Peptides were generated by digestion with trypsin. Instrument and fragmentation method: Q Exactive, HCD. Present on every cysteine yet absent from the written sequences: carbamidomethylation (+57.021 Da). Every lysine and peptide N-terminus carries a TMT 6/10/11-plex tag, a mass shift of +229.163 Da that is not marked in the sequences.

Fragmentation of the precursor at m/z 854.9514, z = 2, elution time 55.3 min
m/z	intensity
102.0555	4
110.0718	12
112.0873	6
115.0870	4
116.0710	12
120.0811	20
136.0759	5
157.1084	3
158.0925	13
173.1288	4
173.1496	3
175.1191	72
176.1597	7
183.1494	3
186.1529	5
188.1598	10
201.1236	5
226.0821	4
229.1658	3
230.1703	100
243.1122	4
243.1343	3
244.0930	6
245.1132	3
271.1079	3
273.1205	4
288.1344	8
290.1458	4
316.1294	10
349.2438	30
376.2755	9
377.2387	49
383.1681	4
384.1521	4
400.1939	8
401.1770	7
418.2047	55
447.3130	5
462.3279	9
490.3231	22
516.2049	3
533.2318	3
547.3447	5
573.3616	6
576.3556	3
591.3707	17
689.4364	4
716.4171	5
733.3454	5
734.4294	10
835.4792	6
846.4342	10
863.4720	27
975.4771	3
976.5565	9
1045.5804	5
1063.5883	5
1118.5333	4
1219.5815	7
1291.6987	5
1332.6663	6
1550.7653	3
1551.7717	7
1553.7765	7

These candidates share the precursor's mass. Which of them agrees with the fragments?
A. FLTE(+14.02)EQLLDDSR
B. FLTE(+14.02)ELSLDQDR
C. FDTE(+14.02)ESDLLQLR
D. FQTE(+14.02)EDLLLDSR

Option B: FLTE(+14.02)ELSLDQDR. Compare the matched b and y ions: 11 for A, 18 for B, 3 for C and 4 for D.

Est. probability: 90%
Peak labels:
102.0555	imm. E
112.0873	imm. R-NH3
120.0811	imm. F
157.1084	y1-H2O
158.0925	y1-NH3
173.1288	internal-LS-CO
175.1191	y1
201.1236	internal-LS
230.1703	intact tag
243.1343	internal-EL
244.0930	internal-DQ
245.1132	internal-TE(+14.02)
273.1205	y2-NH3
290.1458	y2
349.2438	a1
377.2387	b1
400.1939	y3-H2O
401.1770	y3-NH3
418.2047	y3
462.3279	a2
490.3231	b2
516.2049	y4-NH3
533.2318	y4
573.3616	b3-H2O
591.3707	b3
716.4171	b4-H2O
733.3454	y6
734.4294	b4
835.4792	a5
846.4342	y7
863.4720	b5
975.4771	y8
976.5565	b6
1045.5804	b7-H2O
1063.5883	b7
1118.5333	y9
1219.5815	y10
1291.6987	b9
1332.6663	y11